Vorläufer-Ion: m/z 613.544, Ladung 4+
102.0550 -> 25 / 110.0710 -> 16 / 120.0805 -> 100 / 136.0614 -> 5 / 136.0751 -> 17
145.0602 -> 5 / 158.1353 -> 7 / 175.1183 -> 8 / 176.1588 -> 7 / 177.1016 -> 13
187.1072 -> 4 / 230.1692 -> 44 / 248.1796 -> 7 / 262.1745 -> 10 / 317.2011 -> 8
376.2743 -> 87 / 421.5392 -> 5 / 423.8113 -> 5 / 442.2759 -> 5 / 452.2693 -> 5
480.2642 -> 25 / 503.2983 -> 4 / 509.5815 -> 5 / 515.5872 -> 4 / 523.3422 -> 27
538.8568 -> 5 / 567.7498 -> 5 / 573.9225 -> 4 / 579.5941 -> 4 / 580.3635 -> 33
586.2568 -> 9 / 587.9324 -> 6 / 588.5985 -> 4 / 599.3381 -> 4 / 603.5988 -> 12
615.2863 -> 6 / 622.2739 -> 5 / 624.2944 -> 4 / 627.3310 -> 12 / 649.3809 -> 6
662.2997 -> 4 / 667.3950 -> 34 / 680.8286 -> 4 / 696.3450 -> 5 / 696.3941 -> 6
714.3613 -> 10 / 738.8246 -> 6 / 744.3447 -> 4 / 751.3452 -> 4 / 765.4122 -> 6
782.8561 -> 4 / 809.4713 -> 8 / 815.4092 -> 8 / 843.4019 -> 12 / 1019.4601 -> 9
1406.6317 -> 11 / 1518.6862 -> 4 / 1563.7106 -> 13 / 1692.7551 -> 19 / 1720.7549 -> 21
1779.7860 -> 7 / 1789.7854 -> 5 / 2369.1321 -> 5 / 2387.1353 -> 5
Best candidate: (tmt)-SYFSEM(ox)TLLDGGAESGFK(tmt) with a potassium ion in place of a proton (+37.956 Da) (unlocalised)
Match probability: 0.90
Could also be: none close
Protein's organism: Nematostella vectensis
Assigned peaks: 102.0550 (imm E), 120.0805 (imm F), 136.0751 (imm Y), 145.0602 (internal SG), 230.1692 (whole tag), 262.1745 (y2^2), 317.2011 (b1), 376.2743 (y1), 452.2693 (a2), 480.2642 (b2), 523.3422 (y2), 567.7498 (y9^2), 580.3635 (y3), 599.3381 (a3), 615.2863 (y10-18^2), 624.2944 (y10^2), 627.3310 (b3), 649.3809 (y4-18), 667.3950 (y4), 714.3613 (b4), 815.4092 (a5), 843.4019 (b5), 1720.7549 (y14-17)

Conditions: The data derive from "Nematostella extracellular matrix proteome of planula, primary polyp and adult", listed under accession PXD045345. The sample originates from Nematostella vectensis. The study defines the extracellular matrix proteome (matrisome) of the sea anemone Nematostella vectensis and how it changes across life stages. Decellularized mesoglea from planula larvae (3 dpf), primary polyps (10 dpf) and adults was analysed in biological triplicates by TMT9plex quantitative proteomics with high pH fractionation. Experimental condition: material: decellularized mesoglea (extracellular matrix). Cleaved with trypsin. Mass spectrometer used: Q Exactive.